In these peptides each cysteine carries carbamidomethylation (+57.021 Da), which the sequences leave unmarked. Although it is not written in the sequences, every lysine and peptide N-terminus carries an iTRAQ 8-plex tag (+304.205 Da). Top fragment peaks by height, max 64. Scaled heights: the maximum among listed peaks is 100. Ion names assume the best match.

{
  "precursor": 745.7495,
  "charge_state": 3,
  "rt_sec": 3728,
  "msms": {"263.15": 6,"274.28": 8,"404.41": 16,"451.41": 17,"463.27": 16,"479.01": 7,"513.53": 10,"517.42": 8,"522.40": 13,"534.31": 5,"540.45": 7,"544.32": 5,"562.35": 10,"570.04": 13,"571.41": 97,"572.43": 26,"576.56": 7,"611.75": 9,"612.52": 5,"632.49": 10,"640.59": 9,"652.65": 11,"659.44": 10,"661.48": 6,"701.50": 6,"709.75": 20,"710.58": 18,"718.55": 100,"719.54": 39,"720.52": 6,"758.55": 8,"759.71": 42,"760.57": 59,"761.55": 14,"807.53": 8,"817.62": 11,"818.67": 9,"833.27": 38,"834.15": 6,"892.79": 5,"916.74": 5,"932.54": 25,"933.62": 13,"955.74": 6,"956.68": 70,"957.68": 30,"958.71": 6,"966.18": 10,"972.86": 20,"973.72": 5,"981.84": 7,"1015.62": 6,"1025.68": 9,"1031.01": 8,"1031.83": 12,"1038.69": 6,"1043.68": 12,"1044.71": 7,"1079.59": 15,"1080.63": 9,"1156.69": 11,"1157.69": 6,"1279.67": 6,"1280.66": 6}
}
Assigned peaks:
y2: 274.28
y5: 571.41
y6: 718.55
y7: 817.62
y8: 932.54
y9: 1079.59
y9²⁺: 540.45
y11: 1279.67
y11²⁺: 640.59
y16²⁺: 916.74
b1: 404.41
b2: 517.42
b3: 632.49
b4: 760.57
b6: 956.68
b7: 1043.68
b7²⁺: 522.40
b8: 1156.69
b9²⁺: 652.65
b11²⁺: 759.71
b12²⁺: 833.27
b15²⁺: 981.84
b7-H2O: 1025.68
b8-H2O²⁺: 570.04
b15-H2O²⁺: 972.86
y5 13C: 572.43
y6 13C: 719.54
b4 13C: 761.55
y8 13C: 933.62
b6 13C: 957.68
b7 13C: 1044.71
y9 13C: 1080.63
b8 13C: 1157.69
y11 13C: 1280.66
Peptide candidates: {"VLDQPVSLM[Oxidation]DVFPTVVR": "99%"}
PTMs: oxidation on M9; Chemical formula: C94[13C]7H167N24[15N]O29S; Monoisotopic mass: 2234.2287 Da; Matched intensity: 75%; Bond coverage: 12 of 16; Observed mass: 2234.227 Da; Order not fixed by the main ion series: P5-V6, P13-V15, V16-R17

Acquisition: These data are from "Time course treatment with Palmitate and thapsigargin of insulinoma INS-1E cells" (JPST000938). Organism(s): Rattus rattus. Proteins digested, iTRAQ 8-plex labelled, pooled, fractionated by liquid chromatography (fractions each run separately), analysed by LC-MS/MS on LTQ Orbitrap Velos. The sample: material: INS-1E insulinoma cells; strain: INS-1E. Protein digestion was performed with trypsin. Precursors were fragmented using CID; instrument: LTQ Orbitrap Velos. MS2 resolution: low (0.5 m/z tolerance).